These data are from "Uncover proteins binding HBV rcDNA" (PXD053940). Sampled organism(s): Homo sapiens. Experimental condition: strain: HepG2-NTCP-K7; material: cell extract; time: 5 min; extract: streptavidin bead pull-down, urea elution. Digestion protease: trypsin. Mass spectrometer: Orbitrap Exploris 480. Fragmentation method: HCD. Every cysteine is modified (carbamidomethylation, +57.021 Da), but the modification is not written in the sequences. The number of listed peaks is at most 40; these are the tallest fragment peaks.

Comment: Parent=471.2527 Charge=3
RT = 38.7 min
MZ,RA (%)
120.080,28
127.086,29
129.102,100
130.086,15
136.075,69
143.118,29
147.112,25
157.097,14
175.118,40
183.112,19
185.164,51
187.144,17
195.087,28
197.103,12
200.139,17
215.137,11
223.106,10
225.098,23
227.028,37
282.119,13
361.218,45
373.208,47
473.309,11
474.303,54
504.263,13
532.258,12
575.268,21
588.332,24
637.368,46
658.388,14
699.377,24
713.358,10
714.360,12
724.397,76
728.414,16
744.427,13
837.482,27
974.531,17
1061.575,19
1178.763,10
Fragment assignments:
y1 +R 175.12
y3 +SV 361.22
y4 +L 474.30
y5 +Y 637.37
y6 +S 724.40
y7 +L 837.48
y8 +H 974.53
y9 +S 1061.58
b1 +[Carbamyl]-L 157.10
b5 575.27
a1 129.10
int GH 195.09
int HS-CO 197.10
int HS 225.10
int GHS 282.12
Y immonium 136.08
Peptide matches:
1. [Carbamyl]-LGHSHLSYLSVR	fair
Observed mass: 1410.736 Da